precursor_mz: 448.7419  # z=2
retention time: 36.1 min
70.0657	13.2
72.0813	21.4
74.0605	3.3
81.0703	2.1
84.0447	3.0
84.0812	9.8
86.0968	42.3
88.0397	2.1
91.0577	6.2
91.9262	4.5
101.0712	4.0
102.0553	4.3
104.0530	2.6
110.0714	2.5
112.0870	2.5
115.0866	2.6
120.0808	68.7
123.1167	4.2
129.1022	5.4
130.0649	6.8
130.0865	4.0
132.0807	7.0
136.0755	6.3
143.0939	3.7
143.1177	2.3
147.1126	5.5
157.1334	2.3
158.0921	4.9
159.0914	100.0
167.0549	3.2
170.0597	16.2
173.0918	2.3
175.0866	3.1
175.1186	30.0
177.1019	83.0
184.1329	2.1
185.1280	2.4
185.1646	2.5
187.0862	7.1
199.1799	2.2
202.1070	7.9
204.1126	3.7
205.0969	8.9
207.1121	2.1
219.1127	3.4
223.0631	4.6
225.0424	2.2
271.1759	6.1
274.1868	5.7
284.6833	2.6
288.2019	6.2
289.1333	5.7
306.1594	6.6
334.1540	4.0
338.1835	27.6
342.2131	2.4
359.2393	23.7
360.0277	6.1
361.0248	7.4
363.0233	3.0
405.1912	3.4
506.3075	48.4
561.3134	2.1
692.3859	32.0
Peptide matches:
* GFWFALR (confidence 0.99)
Modifications: none | Chemical formula: C46H61N11O8 | Error: -1.3 ppm | Matched intensity: 71% | Bonds covered: 5 of 6 | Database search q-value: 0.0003
Fragment ions:
70.0657	13.2 <unassigned>
72.0813	21.4 <unassigned>
74.0605	3.3 <unassigned>
81.0703	2.1 <unassigned>
84.0447	3.0 <unassigned>
84.0812	9.8 <unassigned>
86.0968	42.3 <imm L/I>
88.0397	2.1 <unassigned>
91.0577	6.2 <unassigned>
91.9262	4.5 <unassigned>
101.0712	4.0 <unassigned>
102.0553	4.3 <unassigned>
104.0530	2.6 <unassigned>
110.0714	2.5 <unassigned>
112.0870	2.5 <imm R-NH3>
115.0866	2.6 <unassigned>
120.0808	68.7 <imm F>
123.1167	4.2 <unassigned>
129.1022	5.4 <unassigned>
130.0649	6.8 <unassigned>
130.0865	4.0 <unassigned>
132.0807	7.0 <unassigned>
136.0755	6.3 <unassigned>
143.0939	3.7 <unassigned>
143.1177	2.3 <unassigned>
147.1126	5.5 <unassigned>
157.1334	2.3 <internal AL-CO>
158.0921	4.9 <y1-NH3+>
159.0914	100.0 <imm W>
167.0549	3.2 <unassigned>
170.0597	16.2 <unassigned>
173.0918	2.3 <unassigned>
175.0866	3.1 <unassigned>
175.1186	30.0 <y1+>
177.1019	83.0 <a2+>
184.1329	2.1 <unassigned>
185.1280	2.4 <internal AL>
185.1646	2.5 <unassigned>
187.0862	7.1 <b2-H2O+>
199.1799	2.2 <unassigned>
202.1070	7.9 <unassigned>
204.1126	3.7 <unassigned>
205.0969	8.9 <b2+>
207.1121	2.1 <unassigned>
219.1127	3.4 <internal FA>
223.0631	4.6 <unassigned>
225.0424	2.2 <unassigned>
271.1759	6.1 <y2-NH3+>
274.1868	5.7 <unassigned>
284.6833	2.6 <unassigned>
288.2019	6.2 <y2+>
289.1333	5.7 <unassigned>
306.1594	6.6 <internal FW-CO>
334.1540	4.0 <internal FW>
338.1835	27.6 <y5-NH3++>
342.2131	2.4 <y3-NH3+>
359.2393	23.7 <y3+>
360.0277	6.1 <unassigned>
361.0248	7.4 <unassigned>
363.0233	3.0 <unassigned>
405.1912	3.4 <internal WFA>
506.3075	48.4 <y4+>
561.3134	2.1 <unassigned>
692.3859	32.0 <y5+>

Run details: The peptides come from proteins digested with trypsin. Setup: Q Exactive, HCD.